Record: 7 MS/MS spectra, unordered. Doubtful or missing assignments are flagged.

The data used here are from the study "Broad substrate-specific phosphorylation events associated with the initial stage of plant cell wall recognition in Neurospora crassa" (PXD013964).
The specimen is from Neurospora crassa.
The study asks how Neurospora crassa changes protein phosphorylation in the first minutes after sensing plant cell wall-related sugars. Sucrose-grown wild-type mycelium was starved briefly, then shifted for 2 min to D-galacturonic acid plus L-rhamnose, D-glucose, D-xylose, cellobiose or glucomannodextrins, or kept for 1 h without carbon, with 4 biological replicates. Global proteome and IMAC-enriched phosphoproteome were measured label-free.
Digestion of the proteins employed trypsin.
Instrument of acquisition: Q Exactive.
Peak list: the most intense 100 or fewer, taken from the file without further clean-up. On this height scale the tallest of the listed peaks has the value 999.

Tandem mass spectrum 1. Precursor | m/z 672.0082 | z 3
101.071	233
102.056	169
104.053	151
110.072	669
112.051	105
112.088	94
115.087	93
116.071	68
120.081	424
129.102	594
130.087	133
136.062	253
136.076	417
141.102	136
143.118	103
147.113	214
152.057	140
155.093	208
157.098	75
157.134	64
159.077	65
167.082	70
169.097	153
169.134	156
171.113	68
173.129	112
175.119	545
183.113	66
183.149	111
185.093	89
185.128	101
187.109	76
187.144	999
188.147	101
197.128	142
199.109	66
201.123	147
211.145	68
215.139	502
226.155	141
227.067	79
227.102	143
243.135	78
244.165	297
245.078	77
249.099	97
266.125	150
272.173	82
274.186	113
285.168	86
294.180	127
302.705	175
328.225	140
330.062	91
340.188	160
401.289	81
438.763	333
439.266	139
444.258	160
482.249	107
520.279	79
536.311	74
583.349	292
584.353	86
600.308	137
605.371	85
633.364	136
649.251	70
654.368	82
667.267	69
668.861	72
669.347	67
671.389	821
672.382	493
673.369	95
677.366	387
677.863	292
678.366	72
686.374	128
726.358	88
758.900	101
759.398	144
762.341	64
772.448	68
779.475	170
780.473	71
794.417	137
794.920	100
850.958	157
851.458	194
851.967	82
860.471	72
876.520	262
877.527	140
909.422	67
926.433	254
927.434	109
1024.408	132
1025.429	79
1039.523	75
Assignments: [(175.119, "y1"), (243.135, "b2"), (285.168, "y3-H2O"), (215.139, "a2"), (328.225, "a3"), (101.071, "immonium Q"), (102.056, "immonium E"), (112.088, "immonium R-NH3")]
Proposed peptide: LELEQEGLVDADASQLAGR [50%]

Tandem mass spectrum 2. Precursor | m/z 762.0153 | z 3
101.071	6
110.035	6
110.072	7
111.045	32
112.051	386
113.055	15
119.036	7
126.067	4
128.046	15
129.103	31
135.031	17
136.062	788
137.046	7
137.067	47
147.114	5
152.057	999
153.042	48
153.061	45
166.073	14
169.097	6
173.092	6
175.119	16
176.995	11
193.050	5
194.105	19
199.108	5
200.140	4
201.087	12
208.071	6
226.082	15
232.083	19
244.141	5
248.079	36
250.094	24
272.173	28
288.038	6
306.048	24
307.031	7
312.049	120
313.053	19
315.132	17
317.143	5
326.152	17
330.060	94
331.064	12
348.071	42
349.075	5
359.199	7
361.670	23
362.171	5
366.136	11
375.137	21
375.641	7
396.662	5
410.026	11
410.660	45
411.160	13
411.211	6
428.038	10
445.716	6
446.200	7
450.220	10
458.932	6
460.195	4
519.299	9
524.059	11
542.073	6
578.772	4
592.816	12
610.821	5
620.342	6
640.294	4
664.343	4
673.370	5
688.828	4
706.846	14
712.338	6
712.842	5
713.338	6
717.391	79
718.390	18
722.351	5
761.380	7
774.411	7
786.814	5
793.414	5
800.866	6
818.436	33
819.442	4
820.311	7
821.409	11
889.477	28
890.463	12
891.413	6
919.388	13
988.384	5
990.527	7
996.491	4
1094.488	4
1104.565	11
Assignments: [(175.119, "y1"), (620.342, "y6"), (717.391, "y7"), (359.199, "y7++"), (818.436, "y8"), (889.477, "y9"), (990.527, "y10"), (1104.565, "y11"), (375.137, "b6++"), (820.311, "b7"), (410.660, "b7++"), (919.388, "b8"), (460.195, "b8++"), (450.220, "b4-H3PO4"), (326.152, "b6-H3PO4++"), (366.136, "b6-H2O++"), (361.670, "b7-H3PO4++"), (821.409, "b8-H3PO4"), (411.211, "b8-H3PO4++"), (110.072, "immonium H"), (362.171, "b7-H3PO4++ iso1"), (375.641, "b6++ iso1"), (411.160, "b7++ iso1"), (718.390, "y7 iso1"), (819.442, "y8 iso1")]
Proposed peptide: RS(+79.97)SHSNAVSSSNTATPTTATAR [35%]; alternatively RSS(+79.97)HSNAVSSSNTATPTTATAR [30%]; alternatively RSSHS(+79.97)NAVSSSNTATPTTATAR [25%]
The fragments leave the site open.
Protein match: Peroxisomal membrane protein PEX31 (pex31, V5IKX2)
Organism: Neurospora crassa

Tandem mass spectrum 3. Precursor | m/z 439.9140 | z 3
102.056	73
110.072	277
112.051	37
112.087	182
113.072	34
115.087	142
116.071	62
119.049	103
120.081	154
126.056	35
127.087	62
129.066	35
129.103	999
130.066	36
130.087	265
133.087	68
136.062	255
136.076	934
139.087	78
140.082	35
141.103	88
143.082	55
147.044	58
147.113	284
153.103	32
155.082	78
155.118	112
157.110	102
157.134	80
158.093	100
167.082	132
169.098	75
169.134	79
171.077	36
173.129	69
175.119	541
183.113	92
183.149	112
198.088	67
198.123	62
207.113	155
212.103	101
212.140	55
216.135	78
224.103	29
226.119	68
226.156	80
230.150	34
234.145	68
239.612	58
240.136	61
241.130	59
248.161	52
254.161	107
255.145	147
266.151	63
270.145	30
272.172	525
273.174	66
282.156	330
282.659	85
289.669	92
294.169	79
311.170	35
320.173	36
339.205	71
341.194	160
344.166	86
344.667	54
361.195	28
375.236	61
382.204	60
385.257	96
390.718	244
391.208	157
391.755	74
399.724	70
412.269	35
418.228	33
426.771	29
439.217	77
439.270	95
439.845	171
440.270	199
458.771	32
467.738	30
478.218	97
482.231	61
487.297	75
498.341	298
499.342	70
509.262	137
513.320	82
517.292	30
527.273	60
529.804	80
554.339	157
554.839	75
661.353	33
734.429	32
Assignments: [(175.119, "y1"), (272.172, "y2"), (385.257, "y3"), (498.341, "y4"), (157.110, "y1-H2O"), (158.093, "y1-NH3"), (254.161, "y2-H2O"), (255.145, "y2-NH3"), (198.088, "b2-H3PO4"), (311.170, "b3-H3PO4"), (112.087, "immonium R-NH3"), (273.174, "y2 iso1"), (499.342, "y4 iso1")]
Proposed peptide: QS(+79.97)IKSPVLLPR [50%]; alternatively QSIKS(+79.97)PVLLPR [50%]
The fragments leave the site open.
Protein match: Uncharacterized protein (NCU01910, Q7SH96)
Organism: Neurospora crassa

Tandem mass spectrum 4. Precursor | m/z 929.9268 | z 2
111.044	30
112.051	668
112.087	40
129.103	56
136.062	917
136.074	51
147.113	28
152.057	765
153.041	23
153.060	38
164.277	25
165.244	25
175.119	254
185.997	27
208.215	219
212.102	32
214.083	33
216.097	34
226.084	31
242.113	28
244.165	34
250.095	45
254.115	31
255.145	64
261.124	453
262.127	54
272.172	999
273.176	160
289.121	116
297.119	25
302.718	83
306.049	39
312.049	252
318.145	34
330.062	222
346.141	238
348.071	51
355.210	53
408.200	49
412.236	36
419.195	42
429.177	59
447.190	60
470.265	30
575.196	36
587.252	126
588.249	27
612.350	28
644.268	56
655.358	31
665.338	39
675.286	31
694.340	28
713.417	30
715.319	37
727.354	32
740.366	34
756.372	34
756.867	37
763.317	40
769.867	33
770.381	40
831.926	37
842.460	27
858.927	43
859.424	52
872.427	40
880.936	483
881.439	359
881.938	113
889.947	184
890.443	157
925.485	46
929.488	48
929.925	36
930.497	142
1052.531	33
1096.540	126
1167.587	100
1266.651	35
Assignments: [(175.119, "y1"), (272.172, "y2"), (470.265, "y4"), (655.358, "y6"), (1096.540, "y10"), (1167.587, "y11"), (1266.651, "y12"), (763.317, "b7"), (255.145, "y2-NH3"), (355.210, "y3-H2O"), (408.200, "b4-H3PO4"), (575.196, "b5-H2O"), (665.338, "b7-H3PO4"), (880.936, "parent-H3PO4++"), (929.925, "parent++"), (112.087, "immonium R-NH3"), (273.176, "y2 iso1"), (881.439, "parent-H3PO4++ iso1"), (881.938, "parent-H3PO4++ iso2")]
Proposed peptide: (-17.03)-QRS(+79.97)ASVAPNTEANPTPR [55%]; alternatively (-17.03)-QRSAS(+79.97)VAPNTEANPTPR [40%]
The fragments leave the site open.
Protein match: J domain-containing protein (NCU05199, V5IPL5)
Organism: Neurospora crassa

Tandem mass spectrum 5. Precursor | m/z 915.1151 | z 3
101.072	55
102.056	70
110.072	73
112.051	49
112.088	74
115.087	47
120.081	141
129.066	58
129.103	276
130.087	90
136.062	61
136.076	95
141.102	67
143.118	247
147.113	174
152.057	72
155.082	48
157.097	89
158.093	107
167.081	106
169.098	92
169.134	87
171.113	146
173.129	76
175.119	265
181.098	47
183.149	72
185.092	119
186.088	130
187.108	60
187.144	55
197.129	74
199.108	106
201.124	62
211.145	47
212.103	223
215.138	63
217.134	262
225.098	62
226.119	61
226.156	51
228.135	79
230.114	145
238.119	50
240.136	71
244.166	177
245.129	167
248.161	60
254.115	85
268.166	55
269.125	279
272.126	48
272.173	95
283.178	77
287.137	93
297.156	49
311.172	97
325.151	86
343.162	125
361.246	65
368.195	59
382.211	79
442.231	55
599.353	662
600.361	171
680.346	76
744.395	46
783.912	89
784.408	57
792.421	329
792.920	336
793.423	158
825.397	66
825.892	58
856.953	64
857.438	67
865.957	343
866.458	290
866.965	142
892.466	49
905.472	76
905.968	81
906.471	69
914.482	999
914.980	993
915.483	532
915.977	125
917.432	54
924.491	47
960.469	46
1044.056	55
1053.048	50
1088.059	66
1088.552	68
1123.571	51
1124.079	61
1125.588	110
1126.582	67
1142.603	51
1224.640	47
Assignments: [(175.119, "y1"), (599.353, "y5"), (186.088, "b2"), (287.137, "b3"), (1088.059, "y20-H3PO4++"), (1123.571, "y21-H3PO4++"), (269.125, "b3-H2O"), (382.211, "b4-H2O"), (158.093, "a2"), (101.072, "immonium Q"), (102.056, "immonium E"), (112.088, "immonium R-NH3"), (600.361, "y5 iso1"), (1088.552, "y20-H3PO4++ iso1"), (1124.079, "y21-H3PO4++ iso1")]
Proposed peptide: NATLAAEQTEGLERPPS(+79.97)AIDPEVVR [60%]; alternatively NATLAAEQT(+79.97)EGLERPPSAIDPEVVR [30%]
The fragments leave the site open.
Protein match: Bud site selection protein 7 (NCU04511, Q7RY52)
Organism: Neurospora crassa

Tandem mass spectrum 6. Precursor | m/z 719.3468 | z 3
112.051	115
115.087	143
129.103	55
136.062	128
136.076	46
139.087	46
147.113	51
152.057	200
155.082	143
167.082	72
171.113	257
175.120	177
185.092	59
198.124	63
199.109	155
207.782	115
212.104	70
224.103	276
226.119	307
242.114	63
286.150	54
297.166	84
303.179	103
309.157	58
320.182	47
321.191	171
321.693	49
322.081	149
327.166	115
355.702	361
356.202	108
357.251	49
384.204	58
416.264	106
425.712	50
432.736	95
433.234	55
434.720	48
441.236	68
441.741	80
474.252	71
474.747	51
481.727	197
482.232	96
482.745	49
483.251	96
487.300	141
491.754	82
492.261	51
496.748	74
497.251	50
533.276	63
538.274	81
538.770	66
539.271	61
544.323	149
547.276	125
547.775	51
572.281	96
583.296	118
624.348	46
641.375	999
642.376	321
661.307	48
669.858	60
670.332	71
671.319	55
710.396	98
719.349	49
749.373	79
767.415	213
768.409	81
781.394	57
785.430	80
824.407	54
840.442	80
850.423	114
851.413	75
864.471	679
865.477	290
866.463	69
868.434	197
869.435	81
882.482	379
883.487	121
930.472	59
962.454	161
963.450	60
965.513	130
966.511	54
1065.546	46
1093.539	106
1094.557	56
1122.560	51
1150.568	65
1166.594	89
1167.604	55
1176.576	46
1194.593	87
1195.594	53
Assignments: [(175.120, "y1"), (303.179, "y2"), (416.264, "y3"), (487.300, "y4"), (544.323, "y5"), (641.375, "y6"), (321.191, "y6++"), (962.454, "y9"), (481.727, "y9++"), (199.109, "b2"), (583.296, "b5"), (781.394, "b7"), (868.434, "b8"), (434.720, "b8++"), (483.251, "b9++"), (1093.539, "b10"), (547.276, "b10++"), (1194.593, "b11"), (286.150, "y2-NH3"), (624.348, "y6-NH3"), (710.396, "y7-H3PO4"), (355.702, "y7-H3PO4++"), (767.415, "y8-H3PO4"), (864.471, "y9-H3PO4"), (432.736, "y9-H3PO4++"), (965.513, "y10-H3PO4"), (930.472, "y18-H3PO4++"), (850.423, "b8-H2O"), (851.413, "b8-NH3"), (425.712, "b8-H2O++"), (538.274, "b10-H2O++"), (1176.576, "b11-H2O"), (171.113, "a2"), (840.442, "a8"), (1065.546, "a10"), (1166.594, "a11"), (719.349, "parent+++"), (155.082, "int PG"), (167.082, "int SP-H2O"), (185.092, "int SP"), (198.124, "int PQ-CO"), (212.104, "int PN"), (226.119, "int PQ"), (309.157, "int PQT-H2O"), (322.081, "int PGS(+79.97)"), (327.166, "int PQT"), (321.693, "y6++ iso1"), (356.202, "y7-H3PO4++ iso1"), (433.234, "y9-H3PO4++ iso1"), (482.232, "y9++ iso1"), (547.775, "b10++ iso1"), (642.376, "y6 iso1"), (865.477, "y9-H3PO4 iso1"), (869.435, "b8 iso1"), (963.450, "y9 iso1"), (966.511, "y10-H3PO4 iso1"), (1167.604, "a11 iso1"), (1195.594, "b11 iso1")]
Proposed peptide: TPNNRPTSPQTPGS(+79.97)PGALQR [99%]
Matched intensity: 69%
Cleavages seen: 13 of 19
Protein match: Uncharacterized protein (NCU07003, Q7SAE8)
Organism: Neurospora crassa
Order not shown by the fragments: T1-P2, N3-R5, P6-T7, P12-S14

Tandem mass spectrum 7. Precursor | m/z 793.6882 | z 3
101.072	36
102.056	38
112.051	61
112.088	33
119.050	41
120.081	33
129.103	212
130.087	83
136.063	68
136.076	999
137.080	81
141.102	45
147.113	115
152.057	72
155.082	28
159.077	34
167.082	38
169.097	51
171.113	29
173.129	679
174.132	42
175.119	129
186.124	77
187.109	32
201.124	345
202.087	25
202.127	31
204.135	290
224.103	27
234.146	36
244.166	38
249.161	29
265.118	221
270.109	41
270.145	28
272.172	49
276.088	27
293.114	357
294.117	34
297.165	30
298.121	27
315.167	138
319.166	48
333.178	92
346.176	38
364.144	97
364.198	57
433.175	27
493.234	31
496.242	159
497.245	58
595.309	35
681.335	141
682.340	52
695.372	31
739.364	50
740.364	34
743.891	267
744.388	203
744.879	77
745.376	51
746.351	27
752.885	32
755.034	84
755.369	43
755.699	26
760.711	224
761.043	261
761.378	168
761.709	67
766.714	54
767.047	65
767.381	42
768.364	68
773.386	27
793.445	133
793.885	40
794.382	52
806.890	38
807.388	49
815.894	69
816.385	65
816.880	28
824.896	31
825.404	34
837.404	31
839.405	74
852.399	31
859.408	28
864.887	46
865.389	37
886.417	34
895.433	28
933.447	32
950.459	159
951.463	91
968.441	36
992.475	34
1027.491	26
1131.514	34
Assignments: [(147.113, "y1"), (204.135, "y2"), (333.178, "y3"), (496.242, "y4"), (595.309, "y5"), (739.364, "y7"), (950.459, "y9"), (864.887, "y16++"), (201.124, "b2"), (493.234, "b4"), (129.103, "y1-H2O"), (130.087, "y1-NH3"), (186.124, "y2-H2O"), (187.109, "y2-NH3"), (315.167, "y3-H2O"), (815.894, "y16-H3PO4++"), (859.408, "y17-H3PO4++"), (346.176, "b3-H2O"), (173.129, "a2"), (155.082, "int PG"), (159.077, "int AS"), (265.118, "int YE-CO"), (293.114, "int YE"), (497.245, "int PGGER"), (102.056, "immonium E"), (112.088, "immonium R-NH3"), (136.076, "immonium Y"), (137.080, "immonium Y iso1"), (174.132, "a2 iso1"), (202.127, "b2 iso1"), (294.117, "int YE iso1"), (740.364, "y7 iso1"), (865.389, "y16++ iso1"), (951.463, "y9 iso1")]
Proposed peptide: SLYEASPGGERTT(+79.97)PNGSVYEGK [80%]; alternatively SLYEASPGGERT(+79.97)TPNGSVYEGK [15%]
The fragments leave the site open.
Protein match: VASt domain-containing protein (NCU06999, V5IMX1)
Organism: Neurospora crassa